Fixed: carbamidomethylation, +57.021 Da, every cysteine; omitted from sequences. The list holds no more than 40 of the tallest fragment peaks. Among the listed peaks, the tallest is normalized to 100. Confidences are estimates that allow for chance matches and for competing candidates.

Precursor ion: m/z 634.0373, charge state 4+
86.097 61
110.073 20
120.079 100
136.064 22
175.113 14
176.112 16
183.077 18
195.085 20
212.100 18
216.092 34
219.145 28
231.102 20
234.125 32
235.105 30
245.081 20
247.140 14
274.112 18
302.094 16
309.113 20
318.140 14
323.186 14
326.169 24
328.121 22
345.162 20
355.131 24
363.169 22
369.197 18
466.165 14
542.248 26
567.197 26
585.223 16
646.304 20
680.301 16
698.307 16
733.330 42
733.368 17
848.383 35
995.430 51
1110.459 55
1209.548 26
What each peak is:
mz,ion
369.197,y3
646.304,y5
733.330,y6
995.430,y8
1110.459,y9
542.248,y4-NH3
183.077,b2-H2O
355.131,b4-H2O
585.223,b6-H2O
698.307,b7-H2O
86.097,imm(L/I)
110.073,imm(H)
120.079,imm(F)
Best hit: EAGDETIVFTNFVDFDSSW(+3.99)GHR
Confidence in the match: 0.40
Observed mass: 2532.120 Da

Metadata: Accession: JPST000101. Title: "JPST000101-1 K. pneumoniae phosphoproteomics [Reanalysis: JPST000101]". Sampled organism(s): Klebsiella pneumoniae. Sample conditions: extract: phosphopeptide enrichment. Protease used: trypsin. Source instrument: TripleTOF 5600.